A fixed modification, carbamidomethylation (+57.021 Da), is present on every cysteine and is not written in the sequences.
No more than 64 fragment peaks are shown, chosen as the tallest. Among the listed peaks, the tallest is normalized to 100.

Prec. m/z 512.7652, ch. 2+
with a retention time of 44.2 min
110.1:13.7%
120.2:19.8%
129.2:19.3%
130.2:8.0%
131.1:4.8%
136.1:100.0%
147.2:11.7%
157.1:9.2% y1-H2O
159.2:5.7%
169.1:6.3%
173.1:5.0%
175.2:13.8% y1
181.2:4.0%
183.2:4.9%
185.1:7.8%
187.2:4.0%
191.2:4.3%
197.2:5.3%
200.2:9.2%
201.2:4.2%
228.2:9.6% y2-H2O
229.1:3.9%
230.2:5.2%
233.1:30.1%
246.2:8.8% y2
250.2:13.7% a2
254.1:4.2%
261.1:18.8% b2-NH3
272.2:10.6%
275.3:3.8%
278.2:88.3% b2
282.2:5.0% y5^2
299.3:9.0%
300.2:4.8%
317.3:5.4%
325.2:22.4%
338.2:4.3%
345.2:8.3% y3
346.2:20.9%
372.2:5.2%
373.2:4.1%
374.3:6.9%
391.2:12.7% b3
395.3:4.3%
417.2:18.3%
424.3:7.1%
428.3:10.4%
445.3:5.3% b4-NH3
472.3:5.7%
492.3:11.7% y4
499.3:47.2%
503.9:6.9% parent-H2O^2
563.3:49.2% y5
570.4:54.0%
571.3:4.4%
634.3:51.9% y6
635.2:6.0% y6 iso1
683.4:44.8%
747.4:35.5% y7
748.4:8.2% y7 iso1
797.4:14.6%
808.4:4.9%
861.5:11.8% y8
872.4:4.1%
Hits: {"YNLAAM[+15.9949]VAR": "near certain, 99%"}
PTMs: oxidation on M6
Elemental formula: C44H73N13O13S
Intensity explained: 39%
Backbone bonds with an ion: 8 of 8
Observed mass: 1023.516 Da

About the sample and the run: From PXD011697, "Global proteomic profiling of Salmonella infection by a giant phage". Source species: Salmonella phage SPN3US. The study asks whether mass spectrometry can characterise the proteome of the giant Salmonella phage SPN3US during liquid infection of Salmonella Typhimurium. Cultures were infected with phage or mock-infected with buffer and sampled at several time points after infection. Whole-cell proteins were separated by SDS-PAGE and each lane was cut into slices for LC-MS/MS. Digest: trypsin. MS/MS acquired on Orbitrap Fusion Lumos. MS2 resolution: low (0.5 m/z tolerance).